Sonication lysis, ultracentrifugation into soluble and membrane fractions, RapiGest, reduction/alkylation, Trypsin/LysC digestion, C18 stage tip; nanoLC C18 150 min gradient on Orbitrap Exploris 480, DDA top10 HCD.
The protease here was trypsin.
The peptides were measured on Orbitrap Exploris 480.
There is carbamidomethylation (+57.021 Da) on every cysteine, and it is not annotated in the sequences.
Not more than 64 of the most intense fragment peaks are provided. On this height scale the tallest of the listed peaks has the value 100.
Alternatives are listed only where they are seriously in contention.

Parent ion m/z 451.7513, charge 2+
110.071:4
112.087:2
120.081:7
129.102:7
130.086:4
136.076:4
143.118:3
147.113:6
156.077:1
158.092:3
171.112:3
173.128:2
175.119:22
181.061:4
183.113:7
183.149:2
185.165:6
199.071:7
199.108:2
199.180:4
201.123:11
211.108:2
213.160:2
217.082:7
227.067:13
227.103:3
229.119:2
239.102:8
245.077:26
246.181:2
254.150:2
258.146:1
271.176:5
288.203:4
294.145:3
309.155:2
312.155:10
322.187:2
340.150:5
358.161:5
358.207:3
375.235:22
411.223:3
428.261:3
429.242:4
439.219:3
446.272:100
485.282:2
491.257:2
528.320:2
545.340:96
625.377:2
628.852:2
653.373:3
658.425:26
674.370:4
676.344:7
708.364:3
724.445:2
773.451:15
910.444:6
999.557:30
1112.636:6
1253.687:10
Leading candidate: EDIVASLR
Assignment confidence: very high
Also possible: -
Modified residues: none; Formula: C38H67N11O14; Explained intensity: 70%
Fragment matches: {"y1 +R": 175.119, "y2 +L": 288.203, "y3 +S": 375.235, "y4 +A": 446.272, "y5 +V": 545.340, "y6 +I": 658.425, "y7 +D": 773.451, "b2 +ED": 245.077, "b3 +I": 358.161, "y1-NH3": 158.092, "y2-NH3": 271.176, "y3-NH3": 358.207, "y4-H2O": 428.261, "y4-NH3": 429.242, "b2-H2O": 227.067, "b3-H2O": 340.150, "b4-H2O": 439.219, "a2": 217.082, "int VA-CO": 143.118, "int VA": 171.112, "int SL-CO": 173.128, "int SL-H2O": 183.113, "int IV-CO": 185.165, "int SL": 201.123, "int IV": 213.160, "int DI": 229.119, "int VAS": 258.146, "Imm-R-NH3": 112.087}